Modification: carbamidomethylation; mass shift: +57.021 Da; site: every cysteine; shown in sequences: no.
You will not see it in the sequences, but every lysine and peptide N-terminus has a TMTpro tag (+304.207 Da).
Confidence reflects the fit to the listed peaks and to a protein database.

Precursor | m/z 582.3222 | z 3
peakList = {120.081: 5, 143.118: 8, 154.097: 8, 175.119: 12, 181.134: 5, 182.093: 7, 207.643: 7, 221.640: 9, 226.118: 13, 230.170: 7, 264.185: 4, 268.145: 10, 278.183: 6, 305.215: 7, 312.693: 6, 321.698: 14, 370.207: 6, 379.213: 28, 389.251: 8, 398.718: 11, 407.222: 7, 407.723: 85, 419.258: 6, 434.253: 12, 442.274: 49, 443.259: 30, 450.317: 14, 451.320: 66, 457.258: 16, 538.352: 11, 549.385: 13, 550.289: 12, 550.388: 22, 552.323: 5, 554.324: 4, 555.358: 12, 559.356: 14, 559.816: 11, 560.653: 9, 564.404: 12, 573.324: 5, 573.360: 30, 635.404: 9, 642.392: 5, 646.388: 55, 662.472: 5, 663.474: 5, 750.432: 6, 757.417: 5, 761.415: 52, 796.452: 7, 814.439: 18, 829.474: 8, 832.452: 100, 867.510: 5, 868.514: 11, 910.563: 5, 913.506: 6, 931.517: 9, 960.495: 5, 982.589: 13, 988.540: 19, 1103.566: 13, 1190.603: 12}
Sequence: HLSDGVADSGLTLR - secure
Mods: only the fixed ones
Mass error: +0.4 ppm
Measured neutral mass: 1743.945 Da
Annotated peaks: y1+ at 175.119; b1++ at 221.640; b2++ at 278.183; intact tag at 305.215; b3-H2O++ at 312.693; b3++ at 321.698; b4-H2O++ at 370.207; b4++ at 379.213; y3+ at 389.251; b5-H2O++ at 398.718; b5++ at 407.723; b1+ at 442.274; b6++ at 457.258; b8++ at 550.289; b2+ at 555.358; y5+ at 559.356; b3+ at 642.392; y6+ at 646.388; b4+ at 757.417; y7+ at 761.415; b5+ at 814.439; y8+ at 832.452; b6+ at 913.506; y9+ at 931.517; y10+ at 988.540; y11+ at 1103.566; y12+ at 1190.603

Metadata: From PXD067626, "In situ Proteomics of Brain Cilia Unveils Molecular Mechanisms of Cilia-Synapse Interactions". The sample under study is from Mus musculus. Conditions of this sample: extract: streptavidin-enriched biotinylated proteins; fraction: fraction 5. Cleaved with trypsin. Fragmented using HCD.